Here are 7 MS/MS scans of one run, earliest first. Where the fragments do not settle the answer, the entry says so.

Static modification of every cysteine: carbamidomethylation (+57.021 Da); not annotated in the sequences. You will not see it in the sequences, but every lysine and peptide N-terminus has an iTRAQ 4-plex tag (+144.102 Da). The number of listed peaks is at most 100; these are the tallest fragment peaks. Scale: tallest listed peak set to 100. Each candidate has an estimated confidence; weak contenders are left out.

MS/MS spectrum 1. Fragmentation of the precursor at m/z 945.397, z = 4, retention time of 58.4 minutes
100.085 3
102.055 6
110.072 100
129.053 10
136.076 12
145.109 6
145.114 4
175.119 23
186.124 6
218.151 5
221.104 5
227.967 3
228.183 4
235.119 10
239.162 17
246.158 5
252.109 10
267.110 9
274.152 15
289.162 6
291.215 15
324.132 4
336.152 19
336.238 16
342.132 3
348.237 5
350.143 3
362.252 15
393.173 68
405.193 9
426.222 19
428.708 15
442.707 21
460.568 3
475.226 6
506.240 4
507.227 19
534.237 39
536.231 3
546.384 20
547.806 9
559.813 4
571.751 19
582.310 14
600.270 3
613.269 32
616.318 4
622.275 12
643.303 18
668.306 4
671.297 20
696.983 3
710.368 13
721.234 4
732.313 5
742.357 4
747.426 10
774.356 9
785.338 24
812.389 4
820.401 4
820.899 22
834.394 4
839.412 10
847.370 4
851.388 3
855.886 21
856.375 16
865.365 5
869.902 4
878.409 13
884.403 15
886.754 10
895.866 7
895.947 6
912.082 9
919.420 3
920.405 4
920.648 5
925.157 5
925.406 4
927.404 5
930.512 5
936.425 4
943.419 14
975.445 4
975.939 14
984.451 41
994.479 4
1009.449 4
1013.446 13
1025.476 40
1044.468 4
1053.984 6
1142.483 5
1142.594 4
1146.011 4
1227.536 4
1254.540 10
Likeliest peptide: EMEHNVEETY(ph)GEHPDDKNNDGEEQGVHNR with an M+2 precursor
Certainty: low
Alternative assignments: EMEHNVEET(ph)YGEHPDDKNNDGEEQGVHNR with an M+2 precursor (very low)
Same sequence; the site is what is uncertain.
Protein's organism: Mus musculus; Neutral mass: 3777.559 Da (M+2 peak)
Fragment ions (best match): 102.055 immonium E | 110.072 immonium H | 136.076 immonium Y | 145.109 tag ion | 175.119 y1 | 235.119 internal-HP | 246.158 a1 | 252.109 internal-HN | 267.110 internal-EH | 274.152 b1 | 289.162 y2 | 324.132 internal-GEH | 336.152 b4^2+ | 350.143 internal-HPD | 393.173 b5^2+ | 405.193 b2 | 426.222 y3 | 442.707 b6^2+ | 506.240 a3 | 507.227 b7^2+ | 534.237 b3 | 571.751 b8^2+ | 582.310 y5 | 613.269 b9-18^2+ | 616.318 internal-DKNN | 622.275 b9^2+ | 643.303 a4 | 671.297 b4 | 710.368 y6 | 785.338 b5 | 812.389 y13-17^2+ | 820.899 y13^2+ | 839.412 y7 | 869.902 y14-17^2+ | 878.409 y14^2+ | 884.403 b6 | 920.405 precursor-98^4+ | 920.648 precursor-98^4+ isotope | 927.404 y15-17^2+ | 975.445 y16-18^2+ | 975.939 y16-17^2+ | 984.451 y16^2+ | 1013.446 b7 | 1025.476 y9 | 1044.468 y17-17^2+ | 1142.483 b8 | 1146.011 y19^2+ | 1254.540 y11

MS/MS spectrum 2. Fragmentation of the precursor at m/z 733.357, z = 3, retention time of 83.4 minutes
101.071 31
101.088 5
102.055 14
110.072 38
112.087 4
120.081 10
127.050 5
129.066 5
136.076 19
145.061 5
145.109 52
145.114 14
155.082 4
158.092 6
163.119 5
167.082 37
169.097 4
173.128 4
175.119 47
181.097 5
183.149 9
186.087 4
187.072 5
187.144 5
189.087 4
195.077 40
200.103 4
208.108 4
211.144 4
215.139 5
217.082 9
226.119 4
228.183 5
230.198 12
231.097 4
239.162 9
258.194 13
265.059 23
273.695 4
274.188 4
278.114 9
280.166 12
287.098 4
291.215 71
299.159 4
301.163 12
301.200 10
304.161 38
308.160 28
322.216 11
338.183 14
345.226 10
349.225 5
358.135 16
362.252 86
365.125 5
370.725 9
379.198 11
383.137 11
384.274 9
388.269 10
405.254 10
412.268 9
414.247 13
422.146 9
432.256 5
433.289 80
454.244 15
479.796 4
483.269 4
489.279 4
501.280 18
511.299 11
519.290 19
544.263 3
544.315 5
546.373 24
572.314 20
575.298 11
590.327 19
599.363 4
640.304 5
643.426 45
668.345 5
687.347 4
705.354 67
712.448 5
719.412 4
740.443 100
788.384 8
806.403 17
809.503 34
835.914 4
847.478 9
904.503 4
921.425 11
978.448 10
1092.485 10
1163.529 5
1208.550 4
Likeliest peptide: LSSSADTN(deam)GNAQPS(ph)PLAAK
Certainty: fairly high
Mods: deamidation on N8 and phosphorylation on S14; Calculated mass: 2197.0507 Da; Matched intensity: 54%; Backbone bonds with an ion: 17 of 18; Protein's organism: Mus musculus; Neutral mass: 2197.049 Da
Fragment ions: 101.071 immonium Q | 145.109 tag ion | 158.092 internal-NA-28 | 183.149 internal-PL-28 | 186.087 internal-NA | 187.072 internal-AD | 189.087 internal-DT-28 | 200.103 internal-AQ | 211.144 internal-PL | 217.082 internal-DT | 226.119 internal-QP | 230.198 a1 | 258.194 b1 | 265.059 internal-PS(ph) | 274.188 y1-17 | 287.098 internal-N(deam)GN | 291.215 y1 | 322.216 y5^2+ | 345.226 b2 | 358.135 internal-N(deam)GNA | 362.252 y2 | 405.254 y7-98^2+ | 414.247 b3-18 | 432.256 b3 | 433.289 y3 | 454.244 y7^2+ | 501.280 b4-18 | 519.290 b4 | 546.373 y4 | 572.314 b5-18 | 590.327 b5 | 643.426 y5 | 687.347 b6-18 | 705.354 b6 | 712.448 y6-98 | 788.384 b7-18 | 806.403 b7 | 809.503 y7-98 | 921.425 b8 | 978.448 b9 | 1092.485 b10 | 1163.529 b11

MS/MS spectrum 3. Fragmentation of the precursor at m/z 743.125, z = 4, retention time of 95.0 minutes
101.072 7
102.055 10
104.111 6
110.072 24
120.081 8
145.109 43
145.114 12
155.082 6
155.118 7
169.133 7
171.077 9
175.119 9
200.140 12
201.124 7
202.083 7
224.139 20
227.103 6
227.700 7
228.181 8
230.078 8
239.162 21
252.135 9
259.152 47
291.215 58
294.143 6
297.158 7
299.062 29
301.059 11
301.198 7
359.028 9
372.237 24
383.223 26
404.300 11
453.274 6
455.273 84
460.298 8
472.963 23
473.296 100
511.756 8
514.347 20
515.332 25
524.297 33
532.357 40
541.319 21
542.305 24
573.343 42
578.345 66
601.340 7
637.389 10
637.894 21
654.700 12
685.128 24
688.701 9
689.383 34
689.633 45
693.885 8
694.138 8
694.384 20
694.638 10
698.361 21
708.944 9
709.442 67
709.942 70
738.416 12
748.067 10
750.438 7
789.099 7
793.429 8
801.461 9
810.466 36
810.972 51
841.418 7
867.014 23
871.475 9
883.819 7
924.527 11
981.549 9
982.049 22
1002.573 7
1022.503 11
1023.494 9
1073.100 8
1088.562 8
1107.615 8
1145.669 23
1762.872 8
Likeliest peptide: NLT(ph)SS(ph)SLNDISDKPEKDQLK with an M+1 precursor
Certainty: low
Alternative assignments: NLT(ph)SSS(ph)LNDISDKPEKDQLK with an M+1 precursor (very low); NLTS(ph)S(ph)SLNDISDKPEKDQLK with an M+1 precursor (very low); NLTS(ph)SS(ph)LNDISDKPEKDQLK with an M+1 precursor (very low)
Same sequence; the site is what is uncertain.
Protein's organism: Mus musculus; Neutral mass: 2968.471 Da (M+1 peak)
Fragment ions (best match): 101.072 immonium Q | 102.055 immonium E | 145.109 tag ion | 201.124 internal-SL | 202.083 internal-ND-28 | 227.103 internal-PE | 230.078 internal-ND | 259.152 b1 | 291.215 y1 | 372.237 b2 | 404.300 y2 | 455.273 b3-98 | 460.298 y5^2+ | 473.296 y8^3+ | 514.347 y3-18 | 515.332 y3-17 | 532.357 y3 | 542.305 b4-98 | 573.343 y7^2+ | 578.345 y11^3+ | 654.700 y13^3+ | 709.442 y8^2+ | 709.942 y8^2+ isotope | 801.461 y10-18^2+ | 810.466 y10^2+ | 810.972 y10^2+ isotope | 867.014 y11^2+ | 924.527 y12^2+ | 981.549 y13^2+ | 982.049 y13^2+ isotope | 1073.100 y15-17^2+ | 1145.669 y7

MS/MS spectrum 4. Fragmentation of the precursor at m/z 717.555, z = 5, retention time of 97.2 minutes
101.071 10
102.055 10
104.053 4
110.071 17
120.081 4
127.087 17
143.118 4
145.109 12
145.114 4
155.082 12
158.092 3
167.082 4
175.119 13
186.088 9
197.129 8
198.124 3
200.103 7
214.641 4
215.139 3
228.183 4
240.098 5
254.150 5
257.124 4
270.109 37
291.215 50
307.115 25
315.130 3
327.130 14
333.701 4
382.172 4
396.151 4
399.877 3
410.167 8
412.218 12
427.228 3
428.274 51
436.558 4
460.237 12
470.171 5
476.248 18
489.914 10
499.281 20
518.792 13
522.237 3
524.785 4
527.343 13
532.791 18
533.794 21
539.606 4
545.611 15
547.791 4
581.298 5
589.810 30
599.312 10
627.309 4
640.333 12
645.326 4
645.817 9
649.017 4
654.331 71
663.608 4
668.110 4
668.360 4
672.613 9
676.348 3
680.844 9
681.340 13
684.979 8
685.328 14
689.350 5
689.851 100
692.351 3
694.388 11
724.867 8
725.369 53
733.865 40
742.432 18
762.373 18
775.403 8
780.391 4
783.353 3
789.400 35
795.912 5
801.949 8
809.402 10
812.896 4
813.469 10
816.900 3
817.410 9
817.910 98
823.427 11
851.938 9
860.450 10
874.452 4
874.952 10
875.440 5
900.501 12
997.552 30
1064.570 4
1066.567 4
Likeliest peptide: RQQHEQLNEAAQGILTGPGDMS(ph)PSASQVHK with an M+1 precursor
Certainty: high
Mods: phosphorylation on S22; Calculated mass: 3581.7290 Da; Matched intensity: 78%; Backbone bonds with an ion: 20 of 29; Protein's organism: Mus musculus; Neutral mass: 3582.739 Da (M+1 peak)
Fragment ions: 101.071 immonium Q | 102.055 immonium E | 104.053 immonium M | 110.071 immonium H | 127.087 internal-GP-28 | 145.109 tag ion | 155.082 internal-GP | 158.092 internal-QG-28 | 186.088 internal-QG | 200.103 internal-AQ | 214.641 y2^2+ | 215.139 b2^2+ | 257.124 internal-QQ | 270.109 internal-PGD | 291.215 y1 | 315.130 internal-NEA | 327.130 internal-GPGD | 412.218 b5^2+ | 428.274 y2 | 436.558 b9^3+ | 460.237 b10^3+ | 476.248 b6^2+ | 499.281 y8^2+ | 522.237 y13^3+ | 527.343 y3 | 532.791 b7^2+ | 533.794 y9-98^2+ | 545.611 b13^3+ | 581.298 b8-17^2+ | 589.810 b8^2+ | 599.312 y10-98^2+ | 645.326 b9-18^2+ | 645.817 b9-17^2+ | 654.331 b9^2+ | 680.844 b10-18^2+ | 681.340 b10-17^2+ | 689.851 b10^2+ | 694.388 b4 | 725.369 b11^2+ | 733.865 y13-98^2+ | 742.432 y5 | 762.373 y14-98^2+ | 780.391 b12-18^2+ | 789.400 b12^2+ | 809.402 b13-17^2+ | 812.896 y15-98^2+ | 813.469 y6 | 817.910 b13^2+ | 823.427 b5 | 874.452 b14^2+ | 874.952 b14^2+ isotope | 900.501 y7 | 997.552 y8 | 1064.570 b7 | 1066.567 y9-98

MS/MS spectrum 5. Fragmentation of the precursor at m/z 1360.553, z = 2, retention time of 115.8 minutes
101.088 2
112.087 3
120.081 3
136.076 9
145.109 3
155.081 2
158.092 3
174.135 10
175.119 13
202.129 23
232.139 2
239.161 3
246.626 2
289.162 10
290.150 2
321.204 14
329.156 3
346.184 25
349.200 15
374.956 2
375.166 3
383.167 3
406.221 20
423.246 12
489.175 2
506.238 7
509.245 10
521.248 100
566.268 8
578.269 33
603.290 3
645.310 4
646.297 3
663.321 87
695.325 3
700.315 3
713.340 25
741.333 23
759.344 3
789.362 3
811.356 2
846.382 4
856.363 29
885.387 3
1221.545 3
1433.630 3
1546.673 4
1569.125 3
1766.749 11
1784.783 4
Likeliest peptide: GFGDGYNGYGGGPGGGNFGGS(ph)PGYGGGR with an M+1 precursor
Certainty: high
Mods: phosphorylation on S21; Calculated mass: 2718.1007 Da; Matched intensity: 84%; Backbone bonds with an ion: 13 of 27; Protein's organism: Mus musculus; Neutral mass: 2719.091 Da (M+1 peak)
Fragment ions: 112.087 immonium R-17 | 120.081 immonium F | 136.076 immonium Y | 145.109 tag ion | 155.081 internal-GP | 158.092 y1-17 | 174.135 a1 | 175.119 y1 | 202.129 b1 | 232.139 y2 | 289.162 y3 | 321.204 a2 | 329.156 y4-17 | 346.184 y4 | 349.200 b2 | 375.166 internal-PGYG | 383.167 internal-PGGGN | 406.221 b3 | 509.245 y5 | 521.248 b4 | 566.268 y6 | 578.269 b5 | 646.297 y7-17 | 663.321 y7 | 713.340 a6 | 741.333 b6 | 789.362 y9-98 | 846.382 y10-98 | 1221.545 y14-98 | 1546.673 y19-98 | 1766.749 y21-98

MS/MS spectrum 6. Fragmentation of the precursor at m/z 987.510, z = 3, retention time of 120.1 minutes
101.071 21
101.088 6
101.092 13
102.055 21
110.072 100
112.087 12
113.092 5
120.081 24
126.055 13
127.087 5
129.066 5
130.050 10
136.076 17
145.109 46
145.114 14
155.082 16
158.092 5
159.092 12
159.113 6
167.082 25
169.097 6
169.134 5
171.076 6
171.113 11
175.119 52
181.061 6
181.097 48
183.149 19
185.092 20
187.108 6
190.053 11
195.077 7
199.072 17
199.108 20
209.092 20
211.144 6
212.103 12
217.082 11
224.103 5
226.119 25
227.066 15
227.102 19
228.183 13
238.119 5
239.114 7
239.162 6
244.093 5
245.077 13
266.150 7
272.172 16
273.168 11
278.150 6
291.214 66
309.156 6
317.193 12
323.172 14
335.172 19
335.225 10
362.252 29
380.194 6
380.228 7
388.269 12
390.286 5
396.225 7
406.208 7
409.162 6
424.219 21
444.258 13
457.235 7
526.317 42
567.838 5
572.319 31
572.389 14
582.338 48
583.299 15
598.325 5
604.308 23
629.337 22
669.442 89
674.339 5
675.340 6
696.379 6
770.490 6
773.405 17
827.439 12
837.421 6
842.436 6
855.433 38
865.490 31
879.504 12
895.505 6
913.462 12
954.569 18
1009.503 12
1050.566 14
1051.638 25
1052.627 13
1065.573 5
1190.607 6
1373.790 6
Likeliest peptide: LGEQGPEPGPTPPQTPT(ph)PPSTPPLAK with an M+1 precursor
Certainty: low
Alternative assignments: LGEQGPEPGPTPPQT(ph)PTPPSTPPLAK with an M+1 precursor (low); LGEQGPEPGPT(ph)PPQTPTPPSTPPLAK with an M+1 precursor (very low)
Same sequence; the site is what is uncertain.
Protein's organism: Mus musculus; Neutral mass: 2959.508 Da (M+1 peak)
Fragment ions (best match): 101.071 immonium Q | 102.055 immonium E | 145.109 tag ion | 291.214 y1 | 323.172 internal-PPQ | 335.225 y5^2+ | 362.252 y2 | 424.219 internal-TPPQ | 444.258 b3 | 526.317 y9^2+ | 567.838 y10-98^2+ | 572.319 b4 | 572.389 y4 | 629.337 b5 | 669.442 y5 | 770.490 y6 | 827.439 a7 | 837.421 b7-18 | 855.433 b7 | 954.569 y8 | 1009.503 b9

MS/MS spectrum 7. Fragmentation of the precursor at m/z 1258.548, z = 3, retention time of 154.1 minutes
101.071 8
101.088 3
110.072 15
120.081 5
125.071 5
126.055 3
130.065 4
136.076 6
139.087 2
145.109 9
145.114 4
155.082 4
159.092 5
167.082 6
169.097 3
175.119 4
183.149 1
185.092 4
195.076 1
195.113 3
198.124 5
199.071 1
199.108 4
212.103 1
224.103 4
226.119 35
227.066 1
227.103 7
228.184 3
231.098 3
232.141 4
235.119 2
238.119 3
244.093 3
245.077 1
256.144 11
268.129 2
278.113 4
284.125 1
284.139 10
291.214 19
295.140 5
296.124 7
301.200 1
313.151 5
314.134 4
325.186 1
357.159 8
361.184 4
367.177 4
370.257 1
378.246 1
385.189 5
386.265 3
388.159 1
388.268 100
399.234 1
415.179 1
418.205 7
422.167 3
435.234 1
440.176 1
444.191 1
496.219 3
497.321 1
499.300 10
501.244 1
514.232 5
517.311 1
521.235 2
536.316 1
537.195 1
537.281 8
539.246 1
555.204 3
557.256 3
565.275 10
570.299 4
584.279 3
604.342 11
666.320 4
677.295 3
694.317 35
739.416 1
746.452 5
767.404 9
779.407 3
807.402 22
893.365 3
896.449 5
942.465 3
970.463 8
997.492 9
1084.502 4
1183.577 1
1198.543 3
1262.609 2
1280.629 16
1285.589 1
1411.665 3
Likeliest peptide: SEGFELYNNSAQN(deam)GS(ph)PESPQMPWTEYSEPK with an M+1 precursor
Certainty: low
Alternative assignments: SEGFELYNNSAQNGSPES(ph)PQMPWTEYSEPK with an M+2 precursor (very low); SEGFELYNNSAQNGS(ph)PESPQMPWTEYSEPK with an M+2 precursor (very low)
Protein's organism: Mus musculus; Neutral mass: 3772.622 Da (M+1 peak)
Fragment ions (best match): 101.071 immonium Q | 120.081 immonium F | 136.076 immonium Y | 145.109 tag ion | 159.092 immonium W | 167.082 internal-SP-18 | 185.092 internal-SP | 198.124 internal-PQ-28 | 199.108 internal-PE-28 | 226.119 internal-PQ | 227.103 internal-PE | 231.098 internal-TE | 232.141 b1 | 244.093 internal-QN(deam) | 256.144 internal-PW-28 | 278.113 internal-YN | 284.139 internal-PW | 291.214 y1 | 295.140 internal-SPQ-18 | 296.124 internal-PES-18 | 313.151 internal-SPQ | 314.134 internal-PES | 357.159 internal-PQM | 361.184 b2 | 367.177 internal-PWT-18 | 370.257 y2-18 | 385.189 internal-PWT | 388.268 y2 | 415.179 internal-MPW | 418.205 b3 | 444.191 internal-SPQM | 499.300 y3-18 | 514.232 internal-PWTE | 517.311 y3 | 537.281 a4 | 539.246 internal-PESPQ | 565.275 b4 | 604.342 y4 | 666.320 a5 | 677.295 internal-PWTEY | 694.317 b5 | 767.404 y5 | 779.407 a6 | 807.402 b6 | 896.449 y6 | 942.465 a7 | 970.463 b7 | 997.492 y7 | 1084.502 b8 | 1183.577 y8 | 1198.543 b9 | 1262.609 y9-18 | 1280.629 y9 | 1285.589 b10 | 1411.665 y10

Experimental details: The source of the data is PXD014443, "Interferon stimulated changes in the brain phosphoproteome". Organism: Mus musculus. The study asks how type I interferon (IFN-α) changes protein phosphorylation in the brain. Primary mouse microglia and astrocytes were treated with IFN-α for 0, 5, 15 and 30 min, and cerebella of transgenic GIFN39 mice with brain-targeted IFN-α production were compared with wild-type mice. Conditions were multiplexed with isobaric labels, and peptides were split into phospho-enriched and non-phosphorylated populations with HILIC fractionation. Experimental condition: material: primary astrocytes; extract: singly phosphorylated peptides; fraction: 2. For digestion, trypsin was used. Acquisition instrument: Q Exactive.